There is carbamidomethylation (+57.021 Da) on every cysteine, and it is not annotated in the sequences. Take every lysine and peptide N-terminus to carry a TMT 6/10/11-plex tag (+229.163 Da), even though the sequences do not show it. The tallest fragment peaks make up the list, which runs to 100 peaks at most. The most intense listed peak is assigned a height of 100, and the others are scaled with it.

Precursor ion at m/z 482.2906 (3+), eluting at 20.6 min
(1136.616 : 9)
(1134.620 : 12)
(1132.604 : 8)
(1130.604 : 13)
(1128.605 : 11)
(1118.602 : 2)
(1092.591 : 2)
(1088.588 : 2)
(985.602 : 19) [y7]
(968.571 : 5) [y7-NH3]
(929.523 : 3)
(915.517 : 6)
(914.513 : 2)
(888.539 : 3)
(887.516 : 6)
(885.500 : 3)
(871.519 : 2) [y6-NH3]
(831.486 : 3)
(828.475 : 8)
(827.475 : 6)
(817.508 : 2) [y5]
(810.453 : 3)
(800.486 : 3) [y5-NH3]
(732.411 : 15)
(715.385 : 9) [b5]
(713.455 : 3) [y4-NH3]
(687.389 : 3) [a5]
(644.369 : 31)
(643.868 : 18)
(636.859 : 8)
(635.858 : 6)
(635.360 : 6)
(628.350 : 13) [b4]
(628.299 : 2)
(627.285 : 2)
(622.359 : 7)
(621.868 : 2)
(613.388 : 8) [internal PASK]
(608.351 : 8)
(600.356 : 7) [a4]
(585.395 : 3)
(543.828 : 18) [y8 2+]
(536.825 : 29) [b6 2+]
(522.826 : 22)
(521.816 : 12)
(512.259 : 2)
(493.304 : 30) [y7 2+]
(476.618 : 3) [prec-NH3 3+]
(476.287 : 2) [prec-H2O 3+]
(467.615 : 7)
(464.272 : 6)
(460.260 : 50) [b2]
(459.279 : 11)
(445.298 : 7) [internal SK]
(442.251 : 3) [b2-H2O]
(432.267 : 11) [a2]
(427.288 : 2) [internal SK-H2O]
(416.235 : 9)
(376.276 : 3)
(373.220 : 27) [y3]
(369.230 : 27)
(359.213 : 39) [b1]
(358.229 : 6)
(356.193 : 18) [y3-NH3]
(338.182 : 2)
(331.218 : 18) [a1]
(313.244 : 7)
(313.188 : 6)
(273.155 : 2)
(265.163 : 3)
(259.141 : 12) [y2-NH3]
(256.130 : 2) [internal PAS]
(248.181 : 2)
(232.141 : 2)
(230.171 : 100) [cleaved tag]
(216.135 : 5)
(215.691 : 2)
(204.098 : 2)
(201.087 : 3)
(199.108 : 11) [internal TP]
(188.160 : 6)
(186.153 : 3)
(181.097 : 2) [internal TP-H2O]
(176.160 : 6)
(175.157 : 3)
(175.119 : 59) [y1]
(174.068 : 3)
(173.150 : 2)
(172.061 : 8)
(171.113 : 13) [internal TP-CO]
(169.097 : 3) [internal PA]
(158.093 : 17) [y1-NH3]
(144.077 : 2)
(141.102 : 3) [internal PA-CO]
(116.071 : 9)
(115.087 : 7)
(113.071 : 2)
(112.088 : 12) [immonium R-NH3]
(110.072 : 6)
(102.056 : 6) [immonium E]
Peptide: ETPASKPTR
Est. probability: 99%
Mods: only the fixed ones; Formula: C57[13C]8H111N15[15N]2O19; Bonds covered: 6 of 8; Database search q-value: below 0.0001; Species: Mus musculus; Measured neutral mass: 1443.850 Da; Order not shown by the fragments: P3-A4, P7-T8

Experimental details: Taxonomy: Mus musculus. Conditions of this sample: material: skeletal muscle. Protein digestion was performed with trypsin. Acquisition was done on Q Exactive HF.